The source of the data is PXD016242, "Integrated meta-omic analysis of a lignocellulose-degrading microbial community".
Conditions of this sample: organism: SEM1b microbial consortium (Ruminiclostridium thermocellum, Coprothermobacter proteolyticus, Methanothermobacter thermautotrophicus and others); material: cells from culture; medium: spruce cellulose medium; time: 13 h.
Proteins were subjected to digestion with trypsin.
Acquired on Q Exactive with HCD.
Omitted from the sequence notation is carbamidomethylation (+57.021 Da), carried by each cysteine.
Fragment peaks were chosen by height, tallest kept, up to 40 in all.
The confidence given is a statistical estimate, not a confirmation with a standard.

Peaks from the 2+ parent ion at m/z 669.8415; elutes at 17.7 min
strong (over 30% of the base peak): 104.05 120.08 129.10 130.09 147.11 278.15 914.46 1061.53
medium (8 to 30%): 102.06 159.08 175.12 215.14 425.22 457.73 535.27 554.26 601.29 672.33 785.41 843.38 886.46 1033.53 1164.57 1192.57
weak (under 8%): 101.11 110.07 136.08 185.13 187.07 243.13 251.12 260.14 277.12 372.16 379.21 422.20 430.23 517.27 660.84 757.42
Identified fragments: 101.11 (immonium K), 102.06 (immonium E), 104.05 (immonium M), 120.08 (immonium F), 129.10 (y1-18), 130.09 (y1-17), 147.11 (y1), 185.13 (int. AI), 215.14 (int. IE-28), 243.13 (int. IE), 260.14 (y2-18), 277.12 (int. EF), 278.15 (y2), 425.22 (y3), 457.73 (b8^2), 554.26 (y4), 601.29 (b5), 660.84 (precursor-18^2), 672.33 (b6), 757.42 (a7), 785.41 (b7), 886.46 (a8), 914.46 (b8), 1033.53 (a9), 1061.53 (b9), 1164.57 (a10), 1192.57 (b10)
Match: VSREEAIEFMK
How sure: 99%
Other contenders: n/a
Molecular formula: C58H95N15O19S
Precursor mass error: +2.6 ppm
Backbone bonds with an ion: 6 of 10
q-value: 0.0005
Species: Methanothermobacter thermautotrophicus
Precursor neutral mass: 1337.668 Da
Stretches of unproven order: V1-E5